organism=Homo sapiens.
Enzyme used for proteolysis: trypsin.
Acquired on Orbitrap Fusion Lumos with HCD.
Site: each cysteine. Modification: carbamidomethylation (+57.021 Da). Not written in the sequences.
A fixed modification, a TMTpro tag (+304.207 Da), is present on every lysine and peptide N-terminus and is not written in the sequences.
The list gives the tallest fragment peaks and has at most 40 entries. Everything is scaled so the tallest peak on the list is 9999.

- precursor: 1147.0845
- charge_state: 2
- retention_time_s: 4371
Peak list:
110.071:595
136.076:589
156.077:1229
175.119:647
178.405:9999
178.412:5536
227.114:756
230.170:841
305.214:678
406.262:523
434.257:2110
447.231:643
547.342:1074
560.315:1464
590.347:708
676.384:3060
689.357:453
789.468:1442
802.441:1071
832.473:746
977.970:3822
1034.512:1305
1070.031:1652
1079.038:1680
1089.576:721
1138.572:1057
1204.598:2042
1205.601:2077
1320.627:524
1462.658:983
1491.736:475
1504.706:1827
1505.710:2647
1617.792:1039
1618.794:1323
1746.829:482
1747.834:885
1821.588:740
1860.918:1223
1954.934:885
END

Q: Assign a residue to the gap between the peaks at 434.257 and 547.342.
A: Taking the difference yields 113.085, in agreement with leucine or isoleucine (L/I), residue mass 113.084.

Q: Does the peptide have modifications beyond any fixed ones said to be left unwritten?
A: Nope.

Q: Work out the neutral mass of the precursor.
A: Taking the proton mass 1.00728 off the m/z and then multiplying by 2 gives 2292.154 Da.

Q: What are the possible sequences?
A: ELEIGQDCLELELGQSR
Confidence: high, 99%

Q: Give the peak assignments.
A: {"175.12": "y1", "305.21": "whole tag", "406.26": "a1", "434.26": "b1", "447.23": "y4", "547.34": "b2", "560.32": "y5", "676.38": "b3", "689.36": "y6", "789.47": "b4", "802.44": "y7", "1089.58": "b7", "1138.57": "prec-NH3++", "1204.60": "y10", "1205.60": "y10 isotope", "1491.74": "b10", "1504.71": "y13", "1505.71": "y13 isotope", "1617.79": "y14", "1618.79": "y14 isotope", "1746.83": "y15", "1747.83": "y15 isotope"}

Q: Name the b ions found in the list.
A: b1, b2, b3, b4, b7 and b10.

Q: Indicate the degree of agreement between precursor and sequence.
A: The deviation from the calculated m/z of 1147.0869 is -2.1 ppm.

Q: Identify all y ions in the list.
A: y1, y4, y5, y6, y7, y10, y13, y14 and y15.